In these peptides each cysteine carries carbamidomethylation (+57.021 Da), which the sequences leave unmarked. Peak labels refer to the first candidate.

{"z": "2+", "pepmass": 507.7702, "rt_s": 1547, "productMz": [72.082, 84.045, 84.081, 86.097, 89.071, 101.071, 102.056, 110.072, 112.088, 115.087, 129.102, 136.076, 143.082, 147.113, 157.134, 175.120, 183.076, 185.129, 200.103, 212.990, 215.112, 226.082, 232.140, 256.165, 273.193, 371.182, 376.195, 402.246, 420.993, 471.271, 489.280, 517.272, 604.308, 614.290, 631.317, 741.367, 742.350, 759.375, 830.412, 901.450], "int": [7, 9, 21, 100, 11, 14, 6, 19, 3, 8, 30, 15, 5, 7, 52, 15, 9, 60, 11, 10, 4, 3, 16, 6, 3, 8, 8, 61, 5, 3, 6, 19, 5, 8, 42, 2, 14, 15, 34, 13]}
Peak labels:
mz,ion
86.097,imm(L/I)
402.246,y4
185.129,b2
157.134,a2
631.317,y6
830.412,y8
517.272,y5
232.140,y2
759.375,y7
175.120,y1
742.350,y7-NH3
101.071,imm(Q)
901.450,y9
200.103,internal-AQ
84.045,imm(Q-NH3)
614.290,y6-NH3
115.087,internal-AA-CO
256.165,b3
143.082,internal-AA
215.112,y2-NH3
112.088,imm(R-NH3)
Peptide: LAAQNN(+0.98)GIGR (prob. 0.99)
Modified residues: deamidation on N6
Elemental formula: C41H71N15O15
Mass error: +0.4 ppm
Bond coverage: 8 of 9
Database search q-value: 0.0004
Order not shown by the fragments: G7-I8

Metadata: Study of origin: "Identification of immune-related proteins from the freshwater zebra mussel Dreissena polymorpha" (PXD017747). The biological material was derived from Dreissena polymorpha. Enzyme used for proteolysis: trypsin. Instrument | Q Exactive HF.